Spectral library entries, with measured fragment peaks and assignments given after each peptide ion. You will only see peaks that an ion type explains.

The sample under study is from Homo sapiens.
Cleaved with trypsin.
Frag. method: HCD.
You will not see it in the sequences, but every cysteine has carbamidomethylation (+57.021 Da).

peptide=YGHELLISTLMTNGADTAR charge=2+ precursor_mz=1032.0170
110.072, 473 = H immonium; 175.120, 143 = y1; 195.088, 142 = int. GH; 249.099, 194 = int. HE-H2O; 267.110, 267 = int. HE; 324.132, 218 = int. GHE; 340.142, 236 = b3-H2O; 347.205, 511 = y3;
358.153, 510 = b3; 362.184, 249 = int. HEL-H2O; 380.194, 93 = int. HEL; 437.216, 160 = int. GHEL; 459.201, 147 = a4; 487.196, 477 = b4; 493.279, 91 = int. HELL; 572.284, 213 = y6-H2O;
582.270, 99 = b5-H2O; 590.292, 124 = y6; 600.280, 674 = b5; 685.369, 198 = a6; 695.354, 149 = b6-H2O; 704.336, 169 = y7; 713.365, 873 = b6; 798.451, 86 = a7;
805.382, 283 = y8; 826.450, 369 = b7; 936.425, 435 = y9; 1049.508, 248 = y10; 1150.556, 307 = y11; 1219.578, 75 = y12-H2O; 1220.576, 89 = y12-H2O M+1; 1237.591, 999 = y12;
1350.676, 531 = y13; 1463.759, 282 = y14; 1576.840, 120 = y15; 1577.844, 133 = y15 M+1
Chance of being right: 99%